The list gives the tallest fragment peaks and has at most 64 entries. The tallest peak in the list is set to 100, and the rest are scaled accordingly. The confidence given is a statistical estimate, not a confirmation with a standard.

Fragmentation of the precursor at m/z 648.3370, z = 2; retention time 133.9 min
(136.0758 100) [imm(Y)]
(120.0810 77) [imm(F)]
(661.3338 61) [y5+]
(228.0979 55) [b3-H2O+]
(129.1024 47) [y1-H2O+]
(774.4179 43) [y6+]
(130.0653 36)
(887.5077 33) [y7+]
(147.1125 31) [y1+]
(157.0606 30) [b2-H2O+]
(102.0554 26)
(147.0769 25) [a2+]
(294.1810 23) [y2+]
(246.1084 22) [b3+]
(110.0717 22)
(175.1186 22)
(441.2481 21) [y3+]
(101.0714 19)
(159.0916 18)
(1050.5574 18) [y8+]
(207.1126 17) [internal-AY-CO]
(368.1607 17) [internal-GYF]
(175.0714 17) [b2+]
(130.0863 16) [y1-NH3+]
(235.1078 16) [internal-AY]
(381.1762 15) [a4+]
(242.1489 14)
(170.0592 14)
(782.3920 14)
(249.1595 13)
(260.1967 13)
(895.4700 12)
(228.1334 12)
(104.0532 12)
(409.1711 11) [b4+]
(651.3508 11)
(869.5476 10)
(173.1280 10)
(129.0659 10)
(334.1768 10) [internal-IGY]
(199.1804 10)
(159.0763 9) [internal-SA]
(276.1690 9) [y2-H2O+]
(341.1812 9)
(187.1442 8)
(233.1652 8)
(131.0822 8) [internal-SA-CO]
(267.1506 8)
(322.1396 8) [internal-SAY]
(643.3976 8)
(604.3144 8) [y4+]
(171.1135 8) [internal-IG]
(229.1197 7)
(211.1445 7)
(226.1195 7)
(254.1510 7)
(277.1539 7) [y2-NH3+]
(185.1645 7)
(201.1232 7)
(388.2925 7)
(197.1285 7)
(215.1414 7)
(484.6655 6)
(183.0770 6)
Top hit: SSAYLIGYFFK
Confidence: confident
Calculated monoisotopic mass: 1294.6598 Da
Error: -0.3 ppm

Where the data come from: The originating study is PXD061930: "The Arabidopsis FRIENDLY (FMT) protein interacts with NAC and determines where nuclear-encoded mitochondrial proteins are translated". Species: Arabidopsis thaliana. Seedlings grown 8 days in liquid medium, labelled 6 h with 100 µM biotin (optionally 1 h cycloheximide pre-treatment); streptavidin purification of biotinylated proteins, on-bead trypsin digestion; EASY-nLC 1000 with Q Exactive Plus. Recorded for this sample: material: seedlings; time: 8 days growth, 6 h biotin labelling; medium: liquid medium; extract: streptavidin-purified biotinylated proteins, on-bead trypsin digest. Enzymatic digestion was performed using trypsin. Note that the instrument was Q Exactive Plus.